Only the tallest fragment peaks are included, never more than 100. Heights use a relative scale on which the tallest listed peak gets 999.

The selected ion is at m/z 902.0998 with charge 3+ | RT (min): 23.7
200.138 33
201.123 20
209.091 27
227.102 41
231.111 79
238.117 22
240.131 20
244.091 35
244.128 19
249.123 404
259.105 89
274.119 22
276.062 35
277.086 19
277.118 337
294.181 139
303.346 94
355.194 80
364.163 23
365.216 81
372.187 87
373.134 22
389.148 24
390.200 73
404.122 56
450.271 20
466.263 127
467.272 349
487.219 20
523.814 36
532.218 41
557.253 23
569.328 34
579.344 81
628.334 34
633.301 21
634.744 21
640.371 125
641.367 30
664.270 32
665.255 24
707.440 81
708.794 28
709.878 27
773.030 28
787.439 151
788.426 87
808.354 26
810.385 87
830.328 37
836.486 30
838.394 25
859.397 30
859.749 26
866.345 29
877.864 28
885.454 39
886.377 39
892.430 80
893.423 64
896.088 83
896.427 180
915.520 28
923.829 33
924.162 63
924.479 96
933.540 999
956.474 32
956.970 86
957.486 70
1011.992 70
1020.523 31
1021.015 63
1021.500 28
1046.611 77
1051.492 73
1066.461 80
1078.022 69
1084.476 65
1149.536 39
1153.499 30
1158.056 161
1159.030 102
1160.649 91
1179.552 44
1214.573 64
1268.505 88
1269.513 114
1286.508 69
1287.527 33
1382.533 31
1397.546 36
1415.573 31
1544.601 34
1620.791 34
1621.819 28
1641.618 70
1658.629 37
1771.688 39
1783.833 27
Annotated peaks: 294.181 -> y2 +FK | 365.216 -> y3 +A | 466.263 -> y4 +T | 579.344 -> y5 +L | 707.440 -> y6 +K | 836.486 -> y7 +E | 933.540 -> y8 +P | 467.272 -> y8^2 | 1046.611 -> y9 +L | 523.814 -> y9^2 | 1160.649 -> y10 +N | 709.878 -> y12^2 +EE | 1620.791 -> y14 +SD | 1783.833 -> y15 +Y | 892.430 -> y15^2 | 956.474 -> y16^2 +K | 1020.523 -> y17^2 +Q | 1078.022 -> y18^2 +D | 1158.056 -> y19^2 +C[+57.0215] | 1214.573 -> y20^2 +L | 277.118 -> b2 +EF | 390.200 -> b3 +L | 665.255 -> b5 +C[+57.0215]D | 1084.476 -> b8 +QKY | 1286.508 -> b10 +SD | 1415.573 -> b11 +E | 1544.601 -> b12 +E | 1658.629 -> b13 +N | 886.377 -> b14^2 +L | 915.520 -> y8-H2O | 1011.992 -> y17-NH3^2 | 1149.536 -> y19-NH3^2 | 259.105 -> b2-H2O | 372.187 -> b3-H2O | 532.218 -> b4-H2O | 1066.461 -> b8-H2O | 1153.499 -> b9-H2O | 1268.505 -> b10-H2O | 1269.513 -> b10-NH3 | 1397.546 -> b11-H2O | 1641.618 -> b13-NH3 | 877.864 -> b14-NH3^2 | 249.123 -> a2 | 896.088 -> precursor-H2O^3 | 896.427 -> precursor-NH3^3 | 209.091 -> internal PE-H2O | 227.102 -> internal PE | 244.091 -> internal DQ | 274.119 -> internal LC[+57.0215] | 276.062 -> internal C[+57.0215]D | 355.194 -> internal PEK | 373.134 -> internal EEN | 389.148 -> internal LC[+57.0215]D | 404.122 -> internal C[+57.0215]DQ | 569.328 -> internal PEKLT
Candidate peptides:
#1 EFLC[+57.0215]DQKYSDEENLPEKLTAFK (secure, 99%)
Chemical formula: C120H182N28O41S
Error: +1.4 ppm
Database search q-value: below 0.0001
Protein match: Allograft inflammatory factor 1-like (AIF1L, Q9BQI0)
Protein positions: 32-53
Organism: Homo sapiens
Precursor neutral mass: 2703.278 Da
Order not fixed by the main ion series: E1-F2, S9-D10, F21-K22

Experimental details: Sample from Homo sapiens. The sample: material: cell-derived xenograft tumor; extract: HA-agarose immunoprecipitate, tryptic digest. enzyme=trypsin. The mass spectrometer used was Q Exactive HF, with HCD as the fragmentation method.